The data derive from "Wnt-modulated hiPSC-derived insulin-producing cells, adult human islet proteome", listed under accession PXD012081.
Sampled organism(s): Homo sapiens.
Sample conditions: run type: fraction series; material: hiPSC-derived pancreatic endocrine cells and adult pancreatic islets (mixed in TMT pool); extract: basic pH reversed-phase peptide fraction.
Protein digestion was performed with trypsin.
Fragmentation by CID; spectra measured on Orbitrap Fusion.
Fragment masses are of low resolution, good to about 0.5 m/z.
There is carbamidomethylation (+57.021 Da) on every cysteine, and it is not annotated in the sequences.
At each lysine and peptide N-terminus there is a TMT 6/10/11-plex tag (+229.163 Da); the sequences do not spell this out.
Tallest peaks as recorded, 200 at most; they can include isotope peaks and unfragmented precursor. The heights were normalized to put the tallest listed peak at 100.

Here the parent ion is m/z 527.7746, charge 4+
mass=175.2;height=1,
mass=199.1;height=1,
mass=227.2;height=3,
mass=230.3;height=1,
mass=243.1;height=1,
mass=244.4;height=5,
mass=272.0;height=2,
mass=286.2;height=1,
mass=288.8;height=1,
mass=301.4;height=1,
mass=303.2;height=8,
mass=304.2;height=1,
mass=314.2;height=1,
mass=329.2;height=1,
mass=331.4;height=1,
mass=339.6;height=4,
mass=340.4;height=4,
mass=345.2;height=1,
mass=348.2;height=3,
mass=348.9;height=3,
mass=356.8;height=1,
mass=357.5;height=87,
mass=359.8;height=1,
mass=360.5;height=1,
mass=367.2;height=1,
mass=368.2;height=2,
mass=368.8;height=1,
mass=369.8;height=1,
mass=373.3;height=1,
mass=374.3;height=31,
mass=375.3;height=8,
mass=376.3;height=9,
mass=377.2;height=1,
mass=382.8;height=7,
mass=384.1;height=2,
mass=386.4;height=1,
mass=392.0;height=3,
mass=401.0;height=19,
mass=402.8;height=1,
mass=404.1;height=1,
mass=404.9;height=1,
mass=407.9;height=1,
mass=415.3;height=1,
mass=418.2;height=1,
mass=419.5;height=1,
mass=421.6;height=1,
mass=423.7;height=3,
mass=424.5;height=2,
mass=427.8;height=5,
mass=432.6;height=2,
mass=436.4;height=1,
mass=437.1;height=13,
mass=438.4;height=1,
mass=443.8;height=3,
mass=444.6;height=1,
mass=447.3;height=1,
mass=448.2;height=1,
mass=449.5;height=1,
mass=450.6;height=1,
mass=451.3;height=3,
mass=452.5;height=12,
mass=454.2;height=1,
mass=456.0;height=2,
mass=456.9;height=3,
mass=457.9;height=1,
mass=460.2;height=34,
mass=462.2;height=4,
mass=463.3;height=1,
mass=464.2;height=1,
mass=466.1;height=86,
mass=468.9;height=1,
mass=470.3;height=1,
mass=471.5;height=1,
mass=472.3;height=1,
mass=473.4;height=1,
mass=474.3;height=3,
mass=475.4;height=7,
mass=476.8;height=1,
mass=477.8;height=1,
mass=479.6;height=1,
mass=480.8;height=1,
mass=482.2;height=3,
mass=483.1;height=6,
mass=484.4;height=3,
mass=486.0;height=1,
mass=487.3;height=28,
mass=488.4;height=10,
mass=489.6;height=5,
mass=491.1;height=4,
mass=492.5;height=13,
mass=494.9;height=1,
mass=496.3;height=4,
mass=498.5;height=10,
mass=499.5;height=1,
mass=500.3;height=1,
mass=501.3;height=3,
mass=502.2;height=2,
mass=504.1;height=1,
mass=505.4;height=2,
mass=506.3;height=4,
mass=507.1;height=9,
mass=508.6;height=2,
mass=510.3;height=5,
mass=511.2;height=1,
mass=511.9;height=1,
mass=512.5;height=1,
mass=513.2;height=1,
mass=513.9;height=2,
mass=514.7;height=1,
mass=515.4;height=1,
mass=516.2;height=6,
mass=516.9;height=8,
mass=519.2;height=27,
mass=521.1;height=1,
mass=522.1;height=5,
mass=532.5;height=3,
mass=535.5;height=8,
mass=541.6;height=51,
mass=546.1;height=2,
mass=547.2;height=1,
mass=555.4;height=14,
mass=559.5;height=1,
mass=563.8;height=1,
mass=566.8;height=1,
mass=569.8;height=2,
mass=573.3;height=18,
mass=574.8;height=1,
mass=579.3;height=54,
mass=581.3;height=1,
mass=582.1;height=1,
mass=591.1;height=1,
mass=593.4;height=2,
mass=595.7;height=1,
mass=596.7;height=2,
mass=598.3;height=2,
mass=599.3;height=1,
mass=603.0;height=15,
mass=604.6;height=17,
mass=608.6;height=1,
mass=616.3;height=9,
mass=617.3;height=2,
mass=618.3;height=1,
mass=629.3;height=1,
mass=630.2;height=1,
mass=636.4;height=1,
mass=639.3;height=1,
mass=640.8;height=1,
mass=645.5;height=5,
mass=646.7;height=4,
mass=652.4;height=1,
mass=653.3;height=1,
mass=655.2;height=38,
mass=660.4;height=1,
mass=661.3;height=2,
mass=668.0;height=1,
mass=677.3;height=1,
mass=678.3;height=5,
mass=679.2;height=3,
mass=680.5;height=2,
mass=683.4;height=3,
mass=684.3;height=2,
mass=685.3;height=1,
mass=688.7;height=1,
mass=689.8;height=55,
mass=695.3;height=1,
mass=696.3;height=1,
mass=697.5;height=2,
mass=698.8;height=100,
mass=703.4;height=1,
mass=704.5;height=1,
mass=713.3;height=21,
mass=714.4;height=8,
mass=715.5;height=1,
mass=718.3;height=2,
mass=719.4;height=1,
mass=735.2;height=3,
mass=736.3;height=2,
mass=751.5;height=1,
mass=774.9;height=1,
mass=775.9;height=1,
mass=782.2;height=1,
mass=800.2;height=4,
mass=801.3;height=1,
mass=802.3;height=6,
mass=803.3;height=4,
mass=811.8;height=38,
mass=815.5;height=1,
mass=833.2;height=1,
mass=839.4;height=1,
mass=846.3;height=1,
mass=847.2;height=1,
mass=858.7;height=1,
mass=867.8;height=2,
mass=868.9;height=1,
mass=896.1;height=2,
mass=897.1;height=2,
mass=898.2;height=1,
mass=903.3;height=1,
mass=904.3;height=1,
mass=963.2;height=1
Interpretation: RRDEDMLYSPELAQR
Est. probability: 99%
Modified residues: only the fixed ones
Calculated mass: 2107.0683 Da
Mass error: +0.5 ppm
Cleavages seen: 8 of 14
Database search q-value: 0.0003
From protein: WW domain-binding protein 11 (WBP11, Q9Y2W2)
Organism: Homo sapiens
Order not shown by the fragments: R1-D5, M6-L7, Q14-R15
Annotation: 303.2 -> y2 | 357.5 -> y6^2+ | 374.3 -> y3 | 375.3 -> y3 iso1 | 401.0 -> y7^2+ | 437.1 -> b8^3+ | 466.1 -> b9^3+ | 487.3 -> y4 | 488.4 -> y4 iso1 | 498.5 -> b10^3+ | 541.6 -> b11^3+ | 573.3 -> b7^2+ | 579.3 -> b12^3+ | 603.0 -> b13^3+ | 604.6 -> y10^2+ | 616.3 -> y5 | 617.3 -> y5 iso1 | 655.2 -> b8^2+ | 698.8 -> b9^2+ | 713.3 -> y6 | 714.4 -> y6 iso1 | 811.8 -> b11^2+